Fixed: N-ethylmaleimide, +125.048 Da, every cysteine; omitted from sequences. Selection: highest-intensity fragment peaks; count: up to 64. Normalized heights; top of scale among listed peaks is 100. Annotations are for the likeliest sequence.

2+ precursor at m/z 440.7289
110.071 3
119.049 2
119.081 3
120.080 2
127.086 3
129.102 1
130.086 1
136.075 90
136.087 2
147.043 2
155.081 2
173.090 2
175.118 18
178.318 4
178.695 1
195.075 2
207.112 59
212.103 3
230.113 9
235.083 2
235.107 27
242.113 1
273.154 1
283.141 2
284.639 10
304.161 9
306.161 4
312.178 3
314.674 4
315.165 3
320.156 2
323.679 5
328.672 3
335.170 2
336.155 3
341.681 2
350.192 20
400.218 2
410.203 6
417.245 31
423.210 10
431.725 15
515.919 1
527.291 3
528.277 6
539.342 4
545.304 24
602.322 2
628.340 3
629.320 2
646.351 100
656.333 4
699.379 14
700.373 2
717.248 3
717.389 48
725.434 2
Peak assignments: 646.351 y5 | 136.075 imm. Y | 207.112 a2 | 717.389 y6 | 417.245 y3 | 235.107 b2 | 545.304 y4 | 350.192 y6-H2O++ | 175.118 y1 | 431.725 precursor-H2O++ | 699.379 y6-H2O | 230.113 internal TQ | 304.161 y2 | 528.277 y4-NH3 | 323.679 y5++ | 314.674 y5-H2O++ | 212.103 internal TQ-H2O | 527.291 y4-H2O | 315.165 y5-NH3++ | 336.155 b3 | 628.340 y5-H2O | 155.081 internal AT-H2O | 400.218 y3-NH3 | 629.320 y5-NH3 | 173.090 internal AT | 273.154 y4++
Rank 1: YATQIER [0.65]; or YATQLER [0.35]
Leucine and isoleucine cannot be told apart here.

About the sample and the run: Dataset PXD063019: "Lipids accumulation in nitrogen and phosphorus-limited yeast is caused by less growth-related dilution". Organisms in this study: Yarrowia lipolytica and Rhodotorula toruloides. Cleaved with trypsin. The data were collected using HCD fragmentation.